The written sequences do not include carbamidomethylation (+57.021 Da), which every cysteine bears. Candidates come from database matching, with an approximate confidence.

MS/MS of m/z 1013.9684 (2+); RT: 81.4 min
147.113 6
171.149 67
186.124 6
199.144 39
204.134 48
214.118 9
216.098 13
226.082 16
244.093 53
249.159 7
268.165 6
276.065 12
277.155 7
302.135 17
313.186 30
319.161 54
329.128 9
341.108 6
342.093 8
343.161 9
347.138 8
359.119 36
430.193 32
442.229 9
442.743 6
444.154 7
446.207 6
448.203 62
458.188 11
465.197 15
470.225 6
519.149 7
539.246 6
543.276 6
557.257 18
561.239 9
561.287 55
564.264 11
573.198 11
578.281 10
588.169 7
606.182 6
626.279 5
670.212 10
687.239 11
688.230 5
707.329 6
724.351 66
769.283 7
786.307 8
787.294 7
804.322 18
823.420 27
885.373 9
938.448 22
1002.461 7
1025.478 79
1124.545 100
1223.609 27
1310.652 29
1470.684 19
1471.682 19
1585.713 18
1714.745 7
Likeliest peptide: VVNEDCSVVSDVYIEN(deam)GK
Estimated confidence: 99%
Monoisotopic mass: 2025.9201 Da
Intensity explained: 90%
Backbone bonds with an ion: 16 of 17
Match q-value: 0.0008
Order not shown by the fragments: none
Peak annotations:
147.113 6 y1
171.149 67 a2
186.124 6 y2-H2O
199.144 39 b2
204.134 48 y2
214.118 9 int(VN)
216.098 13 int(NE-CO)
226.082 16 int(NE-H2O)
244.093 53 int(NE)
249.159 7 int(YI-CO)
268.165 6 unassigned
276.065 12 int(DC)
277.155 7 int(YI)
302.135 17 y3-NH3
313.186 30 b3
319.161 54 y3
329.128 9 int(CSV-H2O)
341.108 6 int(NED-H2O)
342.093 8 unassigned
343.161 9 int(VNE)
347.138 8 int(CSV)
359.119 36 int(NED)
430.193 32 y4-H2O
442.229 9 b4
442.743 6 unassigned
444.154 7 unassigned
446.207 6 int(CSVV)
448.203 62 y4
458.188 11 int(VNED)
465.197 15 int(SDVY)
470.225 6 unassigned
519.149 7 int(NEDC)
539.246 6 b5-H2O
543.276 6 y5-H2O
557.257 18 b5
561.239 9 unassigned
561.287 55 y5
564.264 11 unassigned
573.198 11 unassigned
578.281 10 unassigned
588.169 7 unassigned
606.182 6 unassigned
626.279 5 unassigned
670.212 10 unassigned
687.239 11 unassigned
688.230 5 unassigned
707.329 6 y6-NH3
724.351 66 y6
769.283 7 unassigned
786.307 8 b7-H2O
787.294 7 b7-NH3
804.322 18 b7
823.420 27 y7
885.373 9 b8-H2O
938.448 22 y8
1002.461 7 b9
1025.478 79 y9
1124.545 100 y10
1223.609 27 y11
1310.652 29 y12
1470.684 19 y13
1471.682 19 y13 isotope
1585.713 18 y14
1714.745 7 y15

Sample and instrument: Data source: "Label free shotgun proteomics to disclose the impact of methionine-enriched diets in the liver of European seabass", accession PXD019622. In terms of species, the sample is from Dicentrarchus labrax. Recorded for this sample: material: liver; time: 85 days of feeding. Enzyme used for proteolysis: trypsin. These spectra were measured on Q Exactive.